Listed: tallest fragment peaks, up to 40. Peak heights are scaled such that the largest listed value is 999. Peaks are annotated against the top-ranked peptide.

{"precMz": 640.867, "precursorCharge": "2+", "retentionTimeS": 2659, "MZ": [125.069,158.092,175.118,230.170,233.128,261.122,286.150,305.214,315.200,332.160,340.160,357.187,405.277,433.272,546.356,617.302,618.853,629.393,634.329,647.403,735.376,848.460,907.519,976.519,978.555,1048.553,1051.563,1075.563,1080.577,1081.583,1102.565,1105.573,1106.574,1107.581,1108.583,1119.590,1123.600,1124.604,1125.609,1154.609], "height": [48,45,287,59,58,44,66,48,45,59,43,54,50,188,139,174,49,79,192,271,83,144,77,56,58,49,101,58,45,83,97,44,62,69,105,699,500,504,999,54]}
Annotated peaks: {"175.118": "y1", "647.403": "b3", "634.329": "y5", "433.272": "b1", "617.302": "y5-NH3", "848.460": "y7", "546.356": "b2", "735.376": "y6", "629.393": "b3-H2O", "907.519": "b5", "286.150": "y2-NH3", "332.160": "internal-PYA", "978.555": "b6", "357.187": "y3-NH3", "405.277": "a1", "305.214": "tag ion", "158.092": "y1-NH3"}
Best candidate: [TMTpro]-QLTPYAQR
Estimated confidence: near certain
Chemical formula: C51[13C]7H94N14[15N]2O16
Calculated mass: 1279.7209 Da

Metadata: The sample was obtained from Homo sapiens. Peptides were produced with trypsin as the protease. Spectra from Orbitrap Exploris 480, fragmentation method HCD.